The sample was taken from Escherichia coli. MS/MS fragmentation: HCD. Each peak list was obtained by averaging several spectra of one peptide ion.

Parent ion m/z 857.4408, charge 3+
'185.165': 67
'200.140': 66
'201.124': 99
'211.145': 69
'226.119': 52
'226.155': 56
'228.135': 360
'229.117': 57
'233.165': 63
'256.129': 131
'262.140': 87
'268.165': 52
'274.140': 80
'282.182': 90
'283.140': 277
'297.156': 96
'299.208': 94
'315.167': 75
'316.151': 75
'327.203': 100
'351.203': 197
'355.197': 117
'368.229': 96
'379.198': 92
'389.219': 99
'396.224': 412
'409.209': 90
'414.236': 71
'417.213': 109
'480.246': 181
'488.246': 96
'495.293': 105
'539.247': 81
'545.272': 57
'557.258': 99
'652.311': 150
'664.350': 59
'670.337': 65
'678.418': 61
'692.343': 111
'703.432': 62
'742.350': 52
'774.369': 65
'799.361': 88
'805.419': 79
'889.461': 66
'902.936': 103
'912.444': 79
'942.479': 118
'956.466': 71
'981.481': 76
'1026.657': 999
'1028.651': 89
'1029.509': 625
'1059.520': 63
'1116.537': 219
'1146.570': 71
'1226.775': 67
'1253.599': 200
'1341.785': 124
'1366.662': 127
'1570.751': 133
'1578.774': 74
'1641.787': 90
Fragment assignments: 262.14 y2 +DK | 409.21 y3 +F | 480.25 y4 +A | 799.36 y7 +FGD | 912.44 y8 +L | 1059.52 y9 +F | 1116.54 y10 +G | 1253.60 y11 +H | 1366.66 y12 +I | 1570.75 y14 +GF | 1641.79 y15 +A | 902.94 y16(2+) +Y | 1029.51 y19(2+) +PGV | 228.14 b3 +GGI | 327.20 b4 +V | 414.24 b5 +S | 396.22 b5-18 | 495.29 b6-18 | 200.14 a3 | 299.21 a4 | 389.22 internal AGFI | 417.21 internal PGVY | 488.25 internal PGVYA | 545.27 internal PGVYAG
Peptide call: GGIVSVPGVYAGFIHGFLFGDAFDK
Confidence: 99%
Runners-up: none
Modified residues: none
Formula: C124H176N28O32
Cleavages seen: 16 of 24
Residues whose order the peaks leave open: G1-I3, P7-V9, G12-F13, F19-D21, D24-K25